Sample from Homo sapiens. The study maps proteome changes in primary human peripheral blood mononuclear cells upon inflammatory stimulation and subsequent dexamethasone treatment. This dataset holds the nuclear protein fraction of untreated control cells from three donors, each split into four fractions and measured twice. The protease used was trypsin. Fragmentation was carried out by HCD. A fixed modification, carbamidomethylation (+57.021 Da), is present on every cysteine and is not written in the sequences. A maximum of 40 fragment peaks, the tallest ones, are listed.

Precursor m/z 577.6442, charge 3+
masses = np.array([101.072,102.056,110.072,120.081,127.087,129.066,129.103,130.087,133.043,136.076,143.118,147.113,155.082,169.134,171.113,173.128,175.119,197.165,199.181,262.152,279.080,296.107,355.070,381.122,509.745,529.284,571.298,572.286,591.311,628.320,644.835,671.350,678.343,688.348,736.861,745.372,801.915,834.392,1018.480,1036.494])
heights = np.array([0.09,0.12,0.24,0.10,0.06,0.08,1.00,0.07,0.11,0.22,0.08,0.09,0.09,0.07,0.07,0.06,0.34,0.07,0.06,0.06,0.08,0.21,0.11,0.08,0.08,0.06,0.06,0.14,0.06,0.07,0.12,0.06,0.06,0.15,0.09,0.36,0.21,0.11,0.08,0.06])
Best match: KLNSGGGLSEELGSARR, probable, 90%
PTMs: none
Formula: C70H123N25O26
Theoretical neutral mass: 1729.9071 Da
Bond coverage: 5 of 16
Protein match: Histone-lysine N-methyltransferase EHMT2 (EHMT2, Q96KQ7)
Protein's organism: Homo sapiens
Measured neutral mass: 1729.911 Da
Order not fixed by the main ion series: G5-R16
Labelled peaks:
- 175.119: y1
- 644.835: y13++
- 688.348: y14++
- 745.372: y15++
- 801.915: y16++
- 529.284: y5-NH3
- 736.861: y15-NH3++
- 102.056: imm E